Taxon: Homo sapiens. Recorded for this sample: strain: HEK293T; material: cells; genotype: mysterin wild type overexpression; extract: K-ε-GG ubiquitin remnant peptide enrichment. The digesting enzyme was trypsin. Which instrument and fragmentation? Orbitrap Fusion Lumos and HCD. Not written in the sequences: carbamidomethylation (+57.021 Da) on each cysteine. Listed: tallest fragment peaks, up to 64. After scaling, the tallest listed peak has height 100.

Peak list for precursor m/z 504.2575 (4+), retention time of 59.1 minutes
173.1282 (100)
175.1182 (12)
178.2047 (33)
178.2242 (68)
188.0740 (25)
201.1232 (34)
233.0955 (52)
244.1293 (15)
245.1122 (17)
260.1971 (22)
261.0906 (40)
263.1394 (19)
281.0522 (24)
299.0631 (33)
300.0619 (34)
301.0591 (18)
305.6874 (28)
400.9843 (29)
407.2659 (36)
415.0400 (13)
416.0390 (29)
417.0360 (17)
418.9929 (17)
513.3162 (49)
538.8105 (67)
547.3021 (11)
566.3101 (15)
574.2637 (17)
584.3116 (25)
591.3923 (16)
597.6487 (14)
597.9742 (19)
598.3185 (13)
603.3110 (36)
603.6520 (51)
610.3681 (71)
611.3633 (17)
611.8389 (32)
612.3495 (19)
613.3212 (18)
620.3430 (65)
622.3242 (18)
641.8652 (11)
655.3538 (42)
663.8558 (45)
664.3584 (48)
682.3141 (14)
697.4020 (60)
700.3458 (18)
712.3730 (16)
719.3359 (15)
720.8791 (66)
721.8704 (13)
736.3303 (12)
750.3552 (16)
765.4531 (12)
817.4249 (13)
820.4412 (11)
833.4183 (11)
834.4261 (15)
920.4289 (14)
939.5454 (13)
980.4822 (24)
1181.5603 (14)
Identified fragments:
y2	260.1971
y3	407.2659
y5	591.3923
y9^2+	538.8105
y10^2+	620.3430
y11^2+	663.8558
y12^2+	720.8791
b2	261.0906
b4	574.2637
y11-17^2+	655.3538
y12-17^2+	712.3730
a2	233.0955
y11^2+ isotope	664.3584
ID: MEAK(+114.04)NSYVRDDAIFIK
Match confidence: 0.99
PTMs: a diglycine remnant of ubiquitin on K4 | Formula: C88H140N24O28S | Monoisotopic mass: 2012.9990 Da | Precursor mass error: +1.0 ppm | Explained intensity: 30% | Bonds covered: 8 of 15 | Observed mass: 2013.001 Da